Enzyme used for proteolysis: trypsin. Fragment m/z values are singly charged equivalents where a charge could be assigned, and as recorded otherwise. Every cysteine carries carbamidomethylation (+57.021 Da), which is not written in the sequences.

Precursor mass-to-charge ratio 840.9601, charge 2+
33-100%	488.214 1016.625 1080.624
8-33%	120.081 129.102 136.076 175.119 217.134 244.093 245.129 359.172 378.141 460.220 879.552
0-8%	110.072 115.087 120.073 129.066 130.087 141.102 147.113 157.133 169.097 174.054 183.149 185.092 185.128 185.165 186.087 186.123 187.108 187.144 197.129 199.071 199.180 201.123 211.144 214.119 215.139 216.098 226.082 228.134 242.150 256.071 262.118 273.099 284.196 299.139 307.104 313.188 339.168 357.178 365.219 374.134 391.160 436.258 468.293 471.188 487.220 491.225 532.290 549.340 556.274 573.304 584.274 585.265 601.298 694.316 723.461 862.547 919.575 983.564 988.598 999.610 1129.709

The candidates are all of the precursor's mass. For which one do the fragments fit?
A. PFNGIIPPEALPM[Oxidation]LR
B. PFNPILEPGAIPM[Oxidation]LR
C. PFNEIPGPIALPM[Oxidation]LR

Option C. b and y ions with a match: 4 for A, 4 for B and 8 for C.

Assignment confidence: 95%
Peak annotations: 120.081 imm F, 175.119 y1+, 217.134 a2+, 245.129 b2+, 339.168 internal NEI-H2O, 357.178 internal NEI, 359.172 b3+, 365.219 internal IPGP, 391.160 internal FNE, 436.258 internal PGPIA, 460.220 a4+, 468.293 y4-CH4SO+, 471.188 b4-NH3+, 488.214 b4+, 532.290 y4+, 549.340 internal PGPIAL, 573.304 a5+, 584.274 b5-NH3+, 601.298 b5+, 862.547 y8-CH4SO+, 919.575 y9-CH4SO+, 983.564 y9+, 1016.625 y10-CH4SO+, 1080.624 y10+, 1129.709 y11-CH4SO+